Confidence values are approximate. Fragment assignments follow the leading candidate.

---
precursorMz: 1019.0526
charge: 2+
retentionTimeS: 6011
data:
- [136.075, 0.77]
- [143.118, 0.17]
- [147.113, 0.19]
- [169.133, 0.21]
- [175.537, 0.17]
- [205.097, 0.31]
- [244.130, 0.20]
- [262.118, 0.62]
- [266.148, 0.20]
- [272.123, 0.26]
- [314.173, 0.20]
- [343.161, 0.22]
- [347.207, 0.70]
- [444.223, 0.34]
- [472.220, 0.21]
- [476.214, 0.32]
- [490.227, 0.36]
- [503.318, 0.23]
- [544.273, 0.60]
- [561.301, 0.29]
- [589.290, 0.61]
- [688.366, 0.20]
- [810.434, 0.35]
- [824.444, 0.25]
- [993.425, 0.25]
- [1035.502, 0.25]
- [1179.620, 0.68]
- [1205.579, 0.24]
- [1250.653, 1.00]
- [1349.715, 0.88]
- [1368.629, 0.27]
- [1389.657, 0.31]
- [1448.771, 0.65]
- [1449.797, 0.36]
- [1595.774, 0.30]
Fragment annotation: 147.113 [y1 +K], 503.318 [y5], 824.444 [y8 +ASY], 1179.620 [y12], 1250.653 [y13 +A], 205.097 [b2 +FG], 262.118 [b3 +G], 490.227 [b5 +ID], 589.290 [b6 +V], 688.366 [b7 +V], 472.220 [b5-H2O], 561.301 [a6], 244.130 [internal GSV], 314.173 [internal DVV], 343.161 [internal GGID], 136.075 [imm Y]
Sequence: FGGIDVVVANAGIASYGSVLK (99%)
Formula: C93H149N23O28 | Calculated monoisotopic mass: 2036.0942 Da | Error: -1.8 ppm | Explained intensity: 48% | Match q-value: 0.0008 | Observed mass: 2036.091 Da | Stretches of unproven order: F1-G2, I4-D5, N10-I13, A14-Y16, G17-L20

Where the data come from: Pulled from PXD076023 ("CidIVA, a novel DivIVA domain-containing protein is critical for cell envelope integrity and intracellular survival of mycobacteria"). FLAG immunoprecipitation from cell lysates; reduction with TCEP, alkylation with iodoacetamide, trypsin digestion 16 h at 37 °C, C18 cleanup; LC-MS/MS on Orbitrap, Proteome Discoverer results. Conditions of this sample: organism: Mycobacterium smegmatis; material: cell lysate immunoprecipitate; treatment: anti-FLAG pull-down; time: 12 h growth. Protein cleavage by trypsin. MS2 spectra: HCD, acquired on orbitrap.